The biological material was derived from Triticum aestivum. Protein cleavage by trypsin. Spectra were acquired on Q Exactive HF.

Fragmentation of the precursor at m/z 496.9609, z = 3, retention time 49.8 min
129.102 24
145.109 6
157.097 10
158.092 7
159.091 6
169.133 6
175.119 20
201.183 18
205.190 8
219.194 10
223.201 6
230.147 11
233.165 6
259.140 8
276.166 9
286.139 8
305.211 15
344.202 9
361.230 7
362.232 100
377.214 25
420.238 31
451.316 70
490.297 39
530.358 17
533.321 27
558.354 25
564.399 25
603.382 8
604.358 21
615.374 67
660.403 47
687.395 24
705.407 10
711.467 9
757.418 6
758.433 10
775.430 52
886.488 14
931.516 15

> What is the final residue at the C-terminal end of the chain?
R (arginine).

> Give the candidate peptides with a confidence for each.
[+304.2054]-GPVGVDGLLTTR (very high, 99%)

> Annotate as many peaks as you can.
129.102  VG-CO internal
157.097  VG internal
158.092  y1-NH3
175.119  y1
259.140  y2-NH3
276.166  y2
286.139  DGL internal
305.211  intact tag
344.202  y10^3
362.232  b1
377.214  y3
490.297  y4
530.358  a3
558.354  b3
603.382  y5
615.374  b4
660.403  y6
757.418  y7-H2O
775.430  y7
886.488  b7
931.516  y9